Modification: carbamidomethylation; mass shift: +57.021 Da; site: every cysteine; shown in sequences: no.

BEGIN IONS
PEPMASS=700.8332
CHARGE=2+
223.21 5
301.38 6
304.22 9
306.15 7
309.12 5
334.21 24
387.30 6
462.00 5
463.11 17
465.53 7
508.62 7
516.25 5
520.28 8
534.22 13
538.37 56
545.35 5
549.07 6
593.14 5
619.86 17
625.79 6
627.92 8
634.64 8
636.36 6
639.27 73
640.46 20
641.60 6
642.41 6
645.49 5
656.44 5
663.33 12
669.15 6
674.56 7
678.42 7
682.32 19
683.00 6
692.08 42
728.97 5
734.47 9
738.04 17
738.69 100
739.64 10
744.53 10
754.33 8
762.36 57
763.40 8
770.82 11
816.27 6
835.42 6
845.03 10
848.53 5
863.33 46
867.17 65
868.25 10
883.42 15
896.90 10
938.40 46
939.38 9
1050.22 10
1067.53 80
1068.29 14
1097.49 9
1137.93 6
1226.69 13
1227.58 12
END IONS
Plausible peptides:
#1 FWEAQ(+0.98)VTSFER (very strong)
Elemental formula: C65H89N15O20
Calculated mass: 1399.6408 Da
Bonds covered: 8 of 10
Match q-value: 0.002
Protein's organism: Serendipita vermifera
Observed mass: 1399.652 Da
Residues whose order the peaks leave open: F1-W2, S8-F9
Explained peaks: y2 = 304.22, a2 = 306.15, b2 = 334.21, b3 = 463.11, b4-H2O = 516.25, y4-H2O = 520.28, b4 = 534.22, y4 = 538.37, y5 = 639.27, y5 iso1 = 640.46, b5 = 663.33, parent-H2O²⁺ = 692.08, y6 = 738.69, y6 iso1 = 739.64, b6 = 762.36, b6 iso1 = 763.40, a7 = 835.42, b7 = 863.33, y7 = 867.17, y7 iso1 = 868.25, y8 = 938.40, y8 iso1 = 939.38, y9 = 1067.53, b9 = 1097.49, b10 = 1226.69, b10 iso1 = 1227.58

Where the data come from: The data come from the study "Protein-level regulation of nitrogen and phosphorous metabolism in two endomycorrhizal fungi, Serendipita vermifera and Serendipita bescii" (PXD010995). Derived from Serendipita vermifera MAFF 305830. The sample: method: 2D LC-MS/MS, LTQ Orbitrap. The proteins had been digested by trypsin. The fragment scans are low resolution (about ±0.5 m/z).